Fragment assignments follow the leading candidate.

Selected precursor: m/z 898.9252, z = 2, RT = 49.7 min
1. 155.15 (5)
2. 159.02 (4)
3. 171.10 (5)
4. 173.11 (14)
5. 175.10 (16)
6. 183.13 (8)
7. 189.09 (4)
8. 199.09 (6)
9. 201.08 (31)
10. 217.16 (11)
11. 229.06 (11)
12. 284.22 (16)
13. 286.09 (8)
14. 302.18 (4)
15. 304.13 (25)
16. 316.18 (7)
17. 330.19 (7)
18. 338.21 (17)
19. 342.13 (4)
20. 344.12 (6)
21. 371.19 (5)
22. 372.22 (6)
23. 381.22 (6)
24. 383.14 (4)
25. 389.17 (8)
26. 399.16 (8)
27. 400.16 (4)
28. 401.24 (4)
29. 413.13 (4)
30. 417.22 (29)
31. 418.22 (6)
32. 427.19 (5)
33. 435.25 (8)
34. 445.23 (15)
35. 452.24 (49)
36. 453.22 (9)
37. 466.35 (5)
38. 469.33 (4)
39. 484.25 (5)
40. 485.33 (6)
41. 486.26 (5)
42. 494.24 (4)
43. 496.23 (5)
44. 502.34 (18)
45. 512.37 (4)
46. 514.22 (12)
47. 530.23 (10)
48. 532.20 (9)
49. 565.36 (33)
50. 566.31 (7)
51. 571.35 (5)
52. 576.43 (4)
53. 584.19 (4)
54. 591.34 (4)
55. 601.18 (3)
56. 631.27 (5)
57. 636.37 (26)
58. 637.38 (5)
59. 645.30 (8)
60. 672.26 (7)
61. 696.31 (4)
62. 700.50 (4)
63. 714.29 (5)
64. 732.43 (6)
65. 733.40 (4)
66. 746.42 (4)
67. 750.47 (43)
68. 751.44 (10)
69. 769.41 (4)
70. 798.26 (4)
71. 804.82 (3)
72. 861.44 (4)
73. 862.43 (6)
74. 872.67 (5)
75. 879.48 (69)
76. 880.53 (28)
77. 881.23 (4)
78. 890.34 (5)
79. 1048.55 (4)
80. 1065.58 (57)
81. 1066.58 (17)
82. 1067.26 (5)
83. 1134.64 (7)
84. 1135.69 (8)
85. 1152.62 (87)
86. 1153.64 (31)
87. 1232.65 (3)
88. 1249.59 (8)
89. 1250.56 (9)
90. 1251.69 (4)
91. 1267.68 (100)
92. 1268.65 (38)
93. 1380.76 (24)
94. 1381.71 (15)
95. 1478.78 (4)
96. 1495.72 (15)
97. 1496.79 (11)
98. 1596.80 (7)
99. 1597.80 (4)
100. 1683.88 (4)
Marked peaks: Imm-W = 159.02, a2 = 173.11, y1 = 175.10, b2-H2O = 183.13, b2 = 201.08, b3-H2O = 284.22, b3 = 302.18, y2 = 338.21, a4 = 389.17, b4-H2O = 399.16, b4 = 417.22, b4 13C = 418.22, y3-NH3 = 435.25, y3 = 452.24, y3 13C = 453.22, a5 = 502.34, b5-H2O = 512.37, b5 = 530.23, y4 = 565.36, y4 13C = 566.31, y5 = 636.37, y5 13C = 637.38, b6 = 645.30, b7-H2O = 714.29, y6 = 750.47, y6 13C = 751.44, y7-H2O = 861.44, y7-NH3 = 862.43, y7 = 879.48, y7 13C = 880.53, y8-NH3 = 1048.55, y8 = 1065.58, y8 13C = 1066.58, y9-H2O = 1134.64, y9 = 1152.62, y9 13C = 1153.64, b11 = 1232.65, y10-H2O = 1249.59, y10-NH3 = 1250.56, y10-NH3 13C = 1251.69, y10 = 1267.68, y10 13C = 1268.65, y11 = 1380.76, y11 13C = 1381.71, y12-NH3 = 1478.78, y12 = 1495.72, y12 13C = 1496.79, y13 = 1596.80, y13 13C = 1597.80, y14 = 1683.88
First choice: LSTDLDSWENAINYR
Confidence: 99%
Error: -1.0 ppm; Matched intensity: 76%; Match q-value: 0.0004; Stretches of unproven order: none

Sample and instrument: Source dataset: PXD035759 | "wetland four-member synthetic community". Recorded for this sample: organism: Ruminiclostridium cellulolyticum + Desulfovibrio vulgaris + Methanospirillum hungatei + Methanosaeta concilii; strain: H10 + Hildenborough + JF-1 + GP6; material: cells (quad-culture cell pellet); medium: modified VM medium with 10 g/L cellulose. Digestion: trypsin. How were the spectra acquired? On LTQ Orbitrap Elite, using HCD. Fragments were measured at unit resolution, so match them within 0.5 m/z.